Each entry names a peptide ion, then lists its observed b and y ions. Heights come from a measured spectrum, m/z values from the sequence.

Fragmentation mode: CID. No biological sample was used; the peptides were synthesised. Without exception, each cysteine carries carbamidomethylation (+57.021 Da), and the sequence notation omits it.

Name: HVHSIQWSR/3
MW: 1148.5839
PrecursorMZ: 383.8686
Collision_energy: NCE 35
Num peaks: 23
119.071 1 b2^2
175.119 5 y1
187.600 4 b3^2
224.619 3 y3^2
231.116 11 b4^2
237.135 4 b2
262.151 12 y2
287.658 33 b5^2
288.648 14 y4^2
345.190 28 y5^2
351.688 69 b6^2
374.194 15 b3
444.727 10 b7^2
448.230 57 y3
457.236 4 y7^2
461.226 19 b4
488.243 3 b8^2
506.770 8 y8^2
574.310 12 b5
576.289 100 y4
689.373 3 y5
702.368 3 b6
776.405 2 y6

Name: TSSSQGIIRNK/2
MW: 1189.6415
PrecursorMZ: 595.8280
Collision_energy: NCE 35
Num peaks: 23
189.087 3 b2
261.156 12 y2
276.119 12 b3
322.216 1 y5^2
363.151 1 b4
417.257 49 y3
458.272 41 y8^2
465.754 8 b9^2
491.210 17 b5
501.788 86 y9^2
522.775 9 b10^2
530.341 96 y4
545.304 68 y10^2
548.231 22 b6
643.425 32 y5
661.315 30 b7
700.446 100 y6
774.399 11 b8
828.505 35 y7
915.537 27 y8
930.500 30 b9
1002.569 18 y9
1044.543 25 b10

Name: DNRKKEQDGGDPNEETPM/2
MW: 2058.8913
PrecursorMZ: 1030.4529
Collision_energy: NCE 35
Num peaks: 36
348.159 2 y3
386.178 2 b3
477.201 1 y4
514.273 3 b4
536.263 5 b9^2
564.773 1 b10^2
606.244 1 y5
622.287 1 b11^2
642.368 7 b5
670.813 1 b12^2
720.287 1 y6
727.835 2 b13^2
771.411 4 b6
773.820 2 y14^2
817.340 67 y7
837.867 1 y15^2
899.469 49 b7
932.367 1 y8
955.927 2 b17^2
972.939 2 y17^2
989.388 1 y9
1014.496 36 b8
1046.410 11 y10
1071.518 3 b9
1128.539 20 b10
1161.436 1 y11
1243.566 100 b11
1289.495 2 y12
1340.619 1 b12
1418.538 1 y13
1454.662 1 b13
1546.633 1 y14
1583.704 1 b14
1674.728 1 y15
1712.747 1 b15
1813.795 1 b16

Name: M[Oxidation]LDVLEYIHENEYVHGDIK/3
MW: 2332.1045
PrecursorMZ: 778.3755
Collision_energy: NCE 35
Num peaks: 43
260.197 13 y2
261.127 12 b2
375.224 2 y3
376.154 12 b3
416.222 2 y7^2
432.245 2 y4
475.222 10 b4
565.781 1 b9^2
569.304 7 y5
588.306 5 b5
602.286 3 y10^2
630.302 18 b10^2
668.373 3 y6
670.815 5 y11^2
687.324 2 b11^2
717.349 5 b6
727.357 6 y12^2
751.845 12 b12^2
808.889 12 y13^2
831.436 5 y7
833.377 2 b13^2
873.410 20 y14^2
880.412 2 b7
882.911 1 b14^2
929.952 56 y15^2
951.441 3 b15^2
960.479 1 y8
979.486 30 y16^2
979.951 30 b16^2
993.496 2 b8
1037.000 100 y17^2
1037.465 100 b17^2
1074.521 4 y9
1093.542 8 y18^2
1094.007 8 b18^2
1130.555 2 b9
1203.564 1 y10
1259.598 9 b10
1340.623 1 y11
1373.641 1 b11
1502.683 1 b12
1665.746 1 b13
1764.815 1 b14

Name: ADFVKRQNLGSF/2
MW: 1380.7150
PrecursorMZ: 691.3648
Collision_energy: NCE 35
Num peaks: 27
253.118 5 y2
310.140 1 y3
334.140 13 b3
411.217 2 y7^2
423.224 3 y4
423.235 3 b7^2
433.208 5 b4
475.264 6 y8^2
480.257 2 b8^2
536.799 10 b9^2
537.267 5 y5
561.303 2 b5
565.309 7 b10^2
598.333 100 y10^2
608.825 58 b11^2
655.846 13 y11^2
665.325 18 y6
717.404 8 b6
821.426 19 y7
845.463 5 b7
949.521 22 y8
959.506 7 b8
1048.590 7 y9
1072.590 1 b9
1129.611 1 b10
1195.658 1 y10
1216.643 1 b11

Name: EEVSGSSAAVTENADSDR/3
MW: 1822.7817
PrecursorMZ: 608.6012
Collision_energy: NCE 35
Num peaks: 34
175.119 2 y1
259.092 5 b2
282.125 1 y5^2
290.146 4 y2
339.146 3 y6^2
358.161 4 b3
377.178 6 y3
403.667 1 y7^2
445.193 8 b4
454.191 6 y8^2
492.205 9 y4
502.214 2 b5
503.725 5 y9^2
539.244 11 y10^2
563.242 13 y5
574.763 12 y11^2
589.246 9 b6
618.279 15 y12^2
661.795 16 y13^2
676.278 4 b7
677.285 12 y6
690.305 62 y14^2
733.821 100 y15^2
747.316 2 b8
783.356 26 y16^2
806.328 4 y7
818.353 5 b9
907.375 7 y8
917.421 4 b10
1006.444 2 y9
1018.469 1 b11
1077.481 1 y10
1147.511 1 b12
1148.518 1 y11

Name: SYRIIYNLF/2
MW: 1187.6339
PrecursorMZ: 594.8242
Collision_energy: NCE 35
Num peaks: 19
251.103 1 b2
279.170 6 y2
317.190 1 b5^2
393.213 3 y3
398.721 1 b6^2
407.204 4 b3
455.743 12 b7^2
469.777 1 y7^2
512.285 100 b8^2
520.288 4 b4
551.308 1 y8^2
556.277 17 y4
633.372 24 b5
669.361 2 y5
782.445 2 y6
796.435 12 b6
910.478 17 b7
938.546 1 y7
1023.562 22 b8

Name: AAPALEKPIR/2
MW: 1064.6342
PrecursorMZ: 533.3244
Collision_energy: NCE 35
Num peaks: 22
175.119 1 y1
240.134 1 b3
288.203 1 y2
311.171 1 b4
341.200 1 b7^2
378.242 1 y6^2
385.256 5 y3
413.761 1 y7^2
424.255 2 b5
446.269 1 b9^2
462.287 100 y8^2
497.806 5 y9^2
513.351 6 y4
553.298 3 b6
642.393 6 y5
681.393 1 b7
755.477 4 y6
778.446 1 b8
826.515 2 y7
891.530 1 b9
923.567 3 y8
994.604 1 y9

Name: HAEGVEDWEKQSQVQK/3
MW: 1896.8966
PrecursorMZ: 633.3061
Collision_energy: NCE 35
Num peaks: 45
198.087 1 b4^2
209.103 13 b2
247.622 1 b5^2
275.171 5 y2
295.169 1 y5^2
312.143 1 b6^2
338.146 3 b3
359.198 2 y6^2
374.240 5 y3
395.167 3 b4
423.246 12 y7^2
487.767 3 y8^2
494.236 11 b5
502.298 3 y4
527.217 2 b9^2
580.807 39 y9^2
589.330 22 y5
591.265 4 b10^2
623.278 17 b6
638.320 3 y10^2
655.294 5 b11^2
698.810 4 b12^2
702.841 4 y11^2
717.389 24 y6
738.305 42 b7
752.376 3 y12^2
762.839 14 b13^2
780.886 36 y13^2
812.374 12 b14^2
845.408 100 y14^2
845.484 100 y7
876.403 16 b15^2
880.926 65 y15^2
924.385 13 b8
974.527 7 y8
1053.427 24 b9
1160.606 3 y9
1181.522 4 b10
1275.633 1 y10
1309.581 1 b11
1396.613 1 b12
1404.675 1 y11
1503.744 1 y12
1524.671 1 b13
1623.740 1 b14